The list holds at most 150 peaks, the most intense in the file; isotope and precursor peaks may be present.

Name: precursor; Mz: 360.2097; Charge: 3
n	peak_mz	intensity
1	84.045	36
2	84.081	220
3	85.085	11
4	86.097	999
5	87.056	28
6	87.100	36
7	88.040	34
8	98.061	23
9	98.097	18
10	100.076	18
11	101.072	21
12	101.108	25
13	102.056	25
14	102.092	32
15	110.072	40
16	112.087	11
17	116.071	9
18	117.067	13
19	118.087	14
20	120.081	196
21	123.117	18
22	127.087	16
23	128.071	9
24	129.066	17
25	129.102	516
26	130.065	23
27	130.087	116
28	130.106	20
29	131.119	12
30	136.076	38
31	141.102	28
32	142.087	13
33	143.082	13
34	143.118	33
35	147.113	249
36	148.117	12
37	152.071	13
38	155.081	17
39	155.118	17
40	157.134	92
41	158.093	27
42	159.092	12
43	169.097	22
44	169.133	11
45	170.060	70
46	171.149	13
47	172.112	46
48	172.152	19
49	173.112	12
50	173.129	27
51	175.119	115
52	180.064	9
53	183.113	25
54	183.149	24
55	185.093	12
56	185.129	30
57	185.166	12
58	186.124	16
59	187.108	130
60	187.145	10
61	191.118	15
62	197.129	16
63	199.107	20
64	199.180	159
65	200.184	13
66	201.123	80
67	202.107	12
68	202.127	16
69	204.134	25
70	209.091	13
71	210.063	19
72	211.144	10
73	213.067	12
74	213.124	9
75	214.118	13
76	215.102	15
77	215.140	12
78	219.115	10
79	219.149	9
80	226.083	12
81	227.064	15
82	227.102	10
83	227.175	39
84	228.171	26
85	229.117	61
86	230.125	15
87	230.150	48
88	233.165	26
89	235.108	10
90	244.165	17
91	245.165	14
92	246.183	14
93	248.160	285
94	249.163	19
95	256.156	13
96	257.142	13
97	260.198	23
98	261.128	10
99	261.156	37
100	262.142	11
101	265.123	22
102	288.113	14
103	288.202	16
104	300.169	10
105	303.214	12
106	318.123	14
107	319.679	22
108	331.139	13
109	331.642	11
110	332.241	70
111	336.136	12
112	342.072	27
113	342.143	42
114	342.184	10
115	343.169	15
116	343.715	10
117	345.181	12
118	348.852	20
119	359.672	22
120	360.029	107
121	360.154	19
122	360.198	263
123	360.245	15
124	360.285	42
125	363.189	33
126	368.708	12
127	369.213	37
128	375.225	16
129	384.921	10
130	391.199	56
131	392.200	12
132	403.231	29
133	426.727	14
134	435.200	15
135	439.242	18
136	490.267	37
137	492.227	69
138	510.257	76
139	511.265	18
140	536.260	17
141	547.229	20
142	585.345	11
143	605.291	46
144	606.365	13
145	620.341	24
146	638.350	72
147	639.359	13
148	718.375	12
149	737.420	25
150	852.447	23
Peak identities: 147.113 y1 +K; 248.160 y2 +T; 363.189 y3 +D; 510.257 y4 +F; 638.350 y5 +K; 319.679 y5++; 737.420 y6 +V; 369.213 y6++; 852.447 y7 +D; 426.727 y7++; 227.175 b2 +LL; 129.102 y1-H2O; 130.087 y1-NH3; 230.150 y2-H2O; 116.071 y2-NH3++; 345.181 y3-H2O; 620.341 y5-H2O; 199.180 a2; 187.108 internal DV-CO; 201.123 internal LD-CO; 215.102 internal DV; 228.171 internal VK; 229.117 internal LD; 391.199 internal KFD; 490.267 internal DVKF; 84.081 imm(K-NH3); 86.097 imm(L/I); 88.040 imm(D); 101.108 imm(K); 120.081 imm(F); 85.085 imm(K-NH3) isotope; 87.100 imm(L/I) isotope; 130.106 y1-H2O isotope; 148.117 y1 isotope; 200.184 a2 isotope; 202.127 internal LD-CO isotope; 249.163 y2 isotope; 392.200 internal KFD isotope; 511.265 y4 isotope; 639.359 y5 isotope
Best hit: LLDVKFDTK 0.99
Modified residues: none
Elemental formula: C50H83N11O15
Theoretical neutral mass: 1077.6070 Da
Bond coverage: 7 of 8
Protein: Long chain fatty acid elongase 1 (elo-1, G5EEE5)
Protein's organism: Caenorhabditis elegans
Neutral mass: 1077.607 Da

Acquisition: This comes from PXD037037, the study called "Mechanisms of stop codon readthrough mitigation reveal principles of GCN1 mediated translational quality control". Species in the dataset: Caenorhabditis elegans and Homo sapiens. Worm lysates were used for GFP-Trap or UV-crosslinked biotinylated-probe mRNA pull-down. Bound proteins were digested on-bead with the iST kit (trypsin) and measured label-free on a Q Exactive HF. Enzyme used for proteolysis: trypsin. MS instrument: Q Exactive HF | fragmentation: HCD.